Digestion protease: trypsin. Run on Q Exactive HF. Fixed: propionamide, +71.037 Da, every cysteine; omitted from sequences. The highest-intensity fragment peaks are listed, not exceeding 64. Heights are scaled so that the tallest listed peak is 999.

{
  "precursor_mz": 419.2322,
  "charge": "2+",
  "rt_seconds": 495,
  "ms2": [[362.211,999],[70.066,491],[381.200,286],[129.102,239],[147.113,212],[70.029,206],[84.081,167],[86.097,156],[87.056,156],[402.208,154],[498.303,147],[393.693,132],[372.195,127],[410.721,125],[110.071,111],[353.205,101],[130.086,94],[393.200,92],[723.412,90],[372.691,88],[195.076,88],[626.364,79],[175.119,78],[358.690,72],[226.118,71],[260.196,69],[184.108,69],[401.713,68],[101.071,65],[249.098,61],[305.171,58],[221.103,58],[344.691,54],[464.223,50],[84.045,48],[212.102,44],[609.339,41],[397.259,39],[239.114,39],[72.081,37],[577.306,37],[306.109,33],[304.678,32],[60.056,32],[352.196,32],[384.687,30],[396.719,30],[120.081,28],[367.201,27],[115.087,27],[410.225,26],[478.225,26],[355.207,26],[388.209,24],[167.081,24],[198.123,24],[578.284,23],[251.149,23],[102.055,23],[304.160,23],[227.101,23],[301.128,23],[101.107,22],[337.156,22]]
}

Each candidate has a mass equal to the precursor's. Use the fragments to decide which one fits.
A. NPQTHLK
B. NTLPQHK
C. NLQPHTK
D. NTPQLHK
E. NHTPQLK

A - NPQTHLK. b and y ion matches: 8 for A, 3 for B, 3 for C, 4 for D and 4 for E.

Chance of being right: 0.99
Peak assignments:
mz,ion
70.07,immonium P
84.05,immonium Q-NH3
84.08,immonium K-NH3
86.10,immonium L/I
87.06,a(1)
101.07,immonium Q
101.11,immonium K
110.07,immonium H
129.10,y(1)-H2O
130.09,y(1)-NH3
147.11,y(1)
184.11,a(2)
195.08,b(2)-NH3
198.12,int(PQ-CO)
212.10,b(2)
221.10,int(TH-H2O)
226.12,int(PQ)
239.11,int(TH)
251.15,int(HL)
260.20,y(2)
304.68,y(5)-H2O^2+
305.17,y(5)-NH3^2+
352.20,int(THL)
353.21,y(6)-H2O^2+
362.21,y(6)^2+
397.26,y(3)
410.23,precursor-H2O^2+
410.72,precursor-NH3^2+
464.22,int(PQTH)
498.30,y(4)
577.31,int(PQTHL)
609.34,y(5)-NH3
626.36,y(5)
723.41,y(6)